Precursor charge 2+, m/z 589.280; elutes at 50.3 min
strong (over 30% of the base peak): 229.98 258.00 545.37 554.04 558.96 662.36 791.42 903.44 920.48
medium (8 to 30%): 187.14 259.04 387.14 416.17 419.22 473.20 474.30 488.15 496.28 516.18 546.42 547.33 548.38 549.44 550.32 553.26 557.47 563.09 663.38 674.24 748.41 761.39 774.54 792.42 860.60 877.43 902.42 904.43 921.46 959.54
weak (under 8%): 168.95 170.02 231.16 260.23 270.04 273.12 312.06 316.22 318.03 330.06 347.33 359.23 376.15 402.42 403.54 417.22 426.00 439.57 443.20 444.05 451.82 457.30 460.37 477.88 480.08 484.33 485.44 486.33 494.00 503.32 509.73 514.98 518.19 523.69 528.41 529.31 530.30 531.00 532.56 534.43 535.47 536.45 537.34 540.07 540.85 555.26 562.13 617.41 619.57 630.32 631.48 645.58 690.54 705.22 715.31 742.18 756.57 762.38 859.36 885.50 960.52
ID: AWEENEK(carb)TK (0.65) / AWEENEKTK(carb) (0.25)
The site of the modification is ambiguous.
Peak assignments, assuming the first: [(419.22, "y3"), (548.38, "y4"), (662.36, "y5"), (791.42, "y6"), (920.48, "y7"), (554.04, "y8²⁺"), (258.00, "b2"), (387.14, "b3"), (516.18, "b4"), (630.32, "b5"), (903.44, "y7-NH3"), (359.23, "a3"), (902.42, "y7-H2O or a7"), (663.38, "y5 iso1"), (792.42, "y6 iso1"), (904.43, "y7-NH3 iso1"), (921.46, "y7 iso1")]

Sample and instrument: Organisms in this study: Triticum aestivum and [Pennisetum] glaucum subsp. monodii. Experimental condition: extract: total protein, SDS-PAGE pre-fractionated, in-gel tryptic digest. The digest was prepared with trypsin. MS/MS on LTQ Orbitrap Elite, fragmentation by CID. Fragment tolerance: 0.5 m/z.